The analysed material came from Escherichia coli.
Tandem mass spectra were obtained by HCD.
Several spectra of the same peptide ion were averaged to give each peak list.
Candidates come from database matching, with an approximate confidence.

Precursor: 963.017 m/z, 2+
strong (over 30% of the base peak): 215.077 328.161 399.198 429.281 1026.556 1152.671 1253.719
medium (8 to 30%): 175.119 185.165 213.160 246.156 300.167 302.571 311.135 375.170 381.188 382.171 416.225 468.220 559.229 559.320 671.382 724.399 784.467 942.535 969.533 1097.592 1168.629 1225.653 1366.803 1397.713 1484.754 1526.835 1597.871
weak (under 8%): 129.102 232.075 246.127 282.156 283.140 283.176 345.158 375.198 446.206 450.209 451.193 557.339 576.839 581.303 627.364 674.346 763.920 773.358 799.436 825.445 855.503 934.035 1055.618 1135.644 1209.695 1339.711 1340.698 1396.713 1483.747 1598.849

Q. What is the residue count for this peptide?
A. Residues: 18.

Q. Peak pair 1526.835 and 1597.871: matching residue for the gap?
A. The step is 71.036; alanine (A) has residue mass 71.037 and matches it.

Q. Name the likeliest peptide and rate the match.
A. {"[+43.0058]-NGLAC[+57.0215]ITPISALNQPGKK": "99%"}

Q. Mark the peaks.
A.
  429.28 y4
  557.34 y5
  671.38 y6
  784.47 y7
  855.50 y8
  942.54 y9
  1055.62 y10
  1152.67 y11
  576.84 y11++
  1253.72 y12
  627.36 y12++
  1366.80 y13
  1526.84 y14
  763.92 y14++
  1597.87 y15
  799.44 y15++
  215.08 b2
  328.16 b3
  399.20 b4
  559.23 b5
  773.36 b7
  129.10 y1-H2O
  1135.64 y11-NH3
  311.14 b3-NH3
  381.19 b4-H2O
  382.17 b4-NH3
  300.17 a3
  232.08 internal AC[+57.0215]
  283.14 internal QPG
  283.18 internal PGK
  345.16 internal LAC[+57.0215]
  375.17 internal C[+57.0215]IT
  446.21 internal AC[+57.0215]IT
  1598.85 y15 isotope

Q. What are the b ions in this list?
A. b2, b3, b4, b5 and b7.

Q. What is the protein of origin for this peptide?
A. Succinate dehydrogenase iron-sulfur subunit (sdhB, P07014), residues 71 to 88.

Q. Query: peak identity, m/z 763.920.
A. mz=763.920; ion=y14++; description=the last 14 residues (CITPISALNQPGKK), charge 2+

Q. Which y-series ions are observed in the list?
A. y4, y5, y6, y7, y8, y9, y10, y11, y12, y13, y14 and y15.